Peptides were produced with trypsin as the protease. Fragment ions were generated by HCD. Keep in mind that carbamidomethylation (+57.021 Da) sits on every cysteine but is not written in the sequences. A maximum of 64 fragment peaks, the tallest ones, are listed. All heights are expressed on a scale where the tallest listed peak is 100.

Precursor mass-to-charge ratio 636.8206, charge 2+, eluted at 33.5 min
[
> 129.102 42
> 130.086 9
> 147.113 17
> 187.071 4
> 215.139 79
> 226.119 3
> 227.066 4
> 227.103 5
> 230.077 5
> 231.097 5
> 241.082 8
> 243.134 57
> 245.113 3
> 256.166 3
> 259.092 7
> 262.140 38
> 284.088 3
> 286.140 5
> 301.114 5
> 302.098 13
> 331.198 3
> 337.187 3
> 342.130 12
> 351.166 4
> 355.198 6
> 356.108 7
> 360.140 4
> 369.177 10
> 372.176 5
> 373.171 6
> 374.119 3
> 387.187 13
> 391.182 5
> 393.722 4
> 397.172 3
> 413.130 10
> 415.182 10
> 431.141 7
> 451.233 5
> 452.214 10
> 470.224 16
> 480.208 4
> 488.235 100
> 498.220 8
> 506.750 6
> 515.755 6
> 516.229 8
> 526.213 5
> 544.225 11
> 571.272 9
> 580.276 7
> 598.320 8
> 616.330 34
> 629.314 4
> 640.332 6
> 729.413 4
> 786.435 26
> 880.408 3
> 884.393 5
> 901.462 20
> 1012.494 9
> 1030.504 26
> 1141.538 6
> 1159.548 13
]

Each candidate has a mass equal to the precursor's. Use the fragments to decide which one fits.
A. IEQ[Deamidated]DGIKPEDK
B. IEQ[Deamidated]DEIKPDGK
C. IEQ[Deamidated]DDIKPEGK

A, IEQ[Deamidated]DGIKPEDK. The b and y ion matches total 17 for A, 11 for B and 11 for C.

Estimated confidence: 99%
Peaks accounted for:
* 129.102 = y1-H2O
* 130.086 = y1-NH3
* 147.113 = y1
* 215.139 = a2
* 227.103 = internal-PE
* 231.097 = internal-EQ[Deamidated]-CO
* 241.082 = internal-EQ[Deamidated]-H2O
* 243.134 = b2
* 245.113 = y2-NH3
* 259.092 = internal-EQ[Deamidated]
* 262.140 = y2
* 286.140 = internal-DGI
* 302.098 = internal-Q[Deamidated]DG
* 337.187 = internal-KPE-H2O
* 342.130 = internal-PED
* 355.198 = internal-KPE
* 356.108 = internal-EQ[Deamidated]D-H2O
* 372.176 = b3
* 373.171 = y3-H2O
* 374.119 = internal-EQ[Deamidated]D
* 391.182 = y3
* 393.722 = y7^2+
* 415.182 = internal-Q[Deamidated]DGI
* 431.141 = internal-EQ[Deamidated]DG
* 451.233 = y8^2+
* 470.224 = y4-H2O
* 488.235 = y4
* 506.750 = y9-H2O^2+
* 515.755 = y9^2+
* 516.229 = a5
* 526.213 = b5-H2O
* 544.225 = b5
* 571.272 = y10-H2O^2+
* 580.276 = y10^2+
* 598.320 = y5-H2O
* 616.330 = y5
* 729.413 = y6
* 786.435 = y7
* 901.462 = y8
* 1012.494 = y9-H2O
* 1030.504 = y9
* 1141.538 = y10-H2O
* 1159.548 = y10